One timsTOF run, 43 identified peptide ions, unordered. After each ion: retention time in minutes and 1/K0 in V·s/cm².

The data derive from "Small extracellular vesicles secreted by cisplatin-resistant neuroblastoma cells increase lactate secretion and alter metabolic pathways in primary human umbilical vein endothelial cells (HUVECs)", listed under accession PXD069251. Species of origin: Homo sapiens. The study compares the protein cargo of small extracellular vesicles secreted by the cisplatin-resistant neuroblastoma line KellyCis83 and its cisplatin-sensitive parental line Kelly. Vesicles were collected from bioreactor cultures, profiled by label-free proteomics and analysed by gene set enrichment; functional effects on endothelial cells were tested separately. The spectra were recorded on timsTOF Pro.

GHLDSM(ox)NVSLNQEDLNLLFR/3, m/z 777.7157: 43.7 min, 1/K0 0.889
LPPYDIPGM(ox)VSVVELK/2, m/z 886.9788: 43.8 min, 1/K0 1.099
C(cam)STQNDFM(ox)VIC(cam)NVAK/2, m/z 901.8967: 31.2 min, 1/K0 1.086
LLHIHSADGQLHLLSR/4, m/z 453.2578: 26.1 min, 1/K0 0.821
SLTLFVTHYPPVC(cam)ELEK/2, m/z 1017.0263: 42.7 min, 1/K0 1.220
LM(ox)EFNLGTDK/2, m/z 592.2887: 26.5 min, 1/K0 0.893
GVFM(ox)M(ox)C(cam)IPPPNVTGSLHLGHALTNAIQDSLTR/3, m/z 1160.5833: 48.5 min, 1/K0 1.140
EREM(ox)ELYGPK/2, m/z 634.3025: 11.5 min, 1/K0 0.932
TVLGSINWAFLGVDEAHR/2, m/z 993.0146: 49.5 min, 1/K0 1.219
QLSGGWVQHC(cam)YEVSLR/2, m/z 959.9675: 31.7 min, 1/K0 1.141
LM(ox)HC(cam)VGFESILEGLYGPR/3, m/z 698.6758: 48.6 min, 1/K0 0.903
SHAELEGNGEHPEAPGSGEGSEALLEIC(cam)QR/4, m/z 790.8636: 28.6 min, 1/K0 1.060
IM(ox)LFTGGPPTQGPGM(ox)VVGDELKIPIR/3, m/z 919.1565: 46.8 min, 1/K0 1.001
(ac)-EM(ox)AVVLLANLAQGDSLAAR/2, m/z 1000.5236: 56.1 min, 1/K0 1.170
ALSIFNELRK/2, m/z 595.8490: 32.2 min, 1/K0 0.924
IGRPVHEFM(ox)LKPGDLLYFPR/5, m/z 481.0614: 38.6 min, 1/K0 0.834
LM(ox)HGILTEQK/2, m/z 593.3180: 12.7 min, 1/K0 0.910
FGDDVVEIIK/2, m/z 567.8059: 37.1 min, 1/K0 0.867
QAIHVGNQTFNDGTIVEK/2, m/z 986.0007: 26.5 min, 1/K0 1.159
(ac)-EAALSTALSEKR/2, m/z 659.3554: 23.4 min, 1/K0 0.987
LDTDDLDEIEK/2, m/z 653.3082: 29.0 min, 1/K0 0.953
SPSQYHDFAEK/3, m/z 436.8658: 11.9 min, 1/K0 0.724
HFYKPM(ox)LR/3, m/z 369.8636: 11.9 min, 1/K0 0.739
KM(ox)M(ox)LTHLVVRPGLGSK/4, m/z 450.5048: 16.7 min, 1/K0 0.797
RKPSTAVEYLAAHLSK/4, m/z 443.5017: 24.0 min, 1/K0 0.780
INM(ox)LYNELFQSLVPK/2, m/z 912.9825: 54.5 min, 1/K0 1.118
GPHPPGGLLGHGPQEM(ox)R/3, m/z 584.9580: 15.7 min, 1/K0 0.885
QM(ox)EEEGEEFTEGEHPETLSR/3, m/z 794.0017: 21.6 min, 1/K0 1.024
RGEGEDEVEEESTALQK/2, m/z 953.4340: 18.7 min, 1/K0 1.089
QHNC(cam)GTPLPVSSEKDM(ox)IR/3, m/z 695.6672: 16.2 min, 1/K0 0.960
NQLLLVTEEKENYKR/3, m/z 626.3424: 21.3 min, 1/K0 0.879
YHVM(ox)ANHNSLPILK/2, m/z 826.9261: 20.7 min, 1/K0 1.057
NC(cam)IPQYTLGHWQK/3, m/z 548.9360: 27.3 min, 1/K0 0.839
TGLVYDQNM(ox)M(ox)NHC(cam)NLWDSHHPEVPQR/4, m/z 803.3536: 25.1 min, 1/K0 0.974
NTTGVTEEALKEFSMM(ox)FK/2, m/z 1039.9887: 44.2 min, 1/K0 1.294
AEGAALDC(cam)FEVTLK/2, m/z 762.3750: 38.9 min, 1/K0 1.025
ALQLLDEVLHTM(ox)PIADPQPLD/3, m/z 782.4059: 55.3 min, 1/K0 0.956
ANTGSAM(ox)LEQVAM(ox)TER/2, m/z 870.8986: 21.6 min, 1/K0 1.081
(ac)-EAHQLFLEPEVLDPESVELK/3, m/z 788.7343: 50.0 min, 1/K0 0.938
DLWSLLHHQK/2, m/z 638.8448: 33.2 min, 1/K0 0.968
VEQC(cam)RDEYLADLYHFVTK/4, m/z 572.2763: 42.2 min, 1/K0 0.821
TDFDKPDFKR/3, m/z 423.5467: 14.3 min, 1/K0 0.743
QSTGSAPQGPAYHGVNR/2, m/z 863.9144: 11.3 min, 1/K0 1.053